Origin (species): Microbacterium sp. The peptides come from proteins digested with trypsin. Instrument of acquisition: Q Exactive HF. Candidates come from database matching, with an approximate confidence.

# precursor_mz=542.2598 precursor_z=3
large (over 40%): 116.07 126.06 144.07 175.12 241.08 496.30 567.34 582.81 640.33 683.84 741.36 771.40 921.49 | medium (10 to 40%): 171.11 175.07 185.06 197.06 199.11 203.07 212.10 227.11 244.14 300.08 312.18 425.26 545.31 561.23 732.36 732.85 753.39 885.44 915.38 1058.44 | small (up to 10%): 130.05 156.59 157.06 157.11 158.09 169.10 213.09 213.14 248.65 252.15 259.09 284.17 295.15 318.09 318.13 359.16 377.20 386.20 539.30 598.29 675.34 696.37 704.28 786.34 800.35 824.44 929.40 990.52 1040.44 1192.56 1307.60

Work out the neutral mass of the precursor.
1623.758 Da, the result of (m/z minus 1.00728) times 3.

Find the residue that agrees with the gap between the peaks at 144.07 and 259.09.
Between the peaks lies a gap of 115.02, matching aspartate (D), for which the residue mass is 115.03.

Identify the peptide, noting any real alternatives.
[Acetyl]-TDSDSRPAGEAAIHR, very high, 99%

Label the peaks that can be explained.
175.12 y1, 312.18 y2, 156.59 y2²⁺, 425.26 y3, 213.14 y3²⁺, 496.30 y4, 248.65 y4²⁺, 567.34 y5, 284.17 y5²⁺, 753.39 y7, 377.20 y7²⁺, 824.44 y8, 921.49 y9, 539.30 y10²⁺, 582.81 y11²⁺, 640.33 y12²⁺, 683.84 y13²⁺, 741.36 y14²⁺, 144.07 b1, 259.09 b2, 704.28 b6, 929.40 b9, 1058.44 b10, 157.11 y1-H2O, 158.09 y1-NH3, 295.15 y2-NH3, 675.34 y13-NH3²⁺, 732.36 y14-H2O²⁺, 732.85 y14-NH3²⁺, 241.08 b2-H2O, 116.07 a1, 318.13 a3, 169.10 int PA, 175.07 int DS-CO, 185.06 int DS-H2O, 203.07 int DS, 244.14 int SR, 300.08 int DSD-H2O, 318.09 int DSD, 359.16 int DSR

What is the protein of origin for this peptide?
FHA domain-containing protein (NMQ05_07060, A0ACD4B9E2, Microbacterium maritypicum), residues 2 to 16.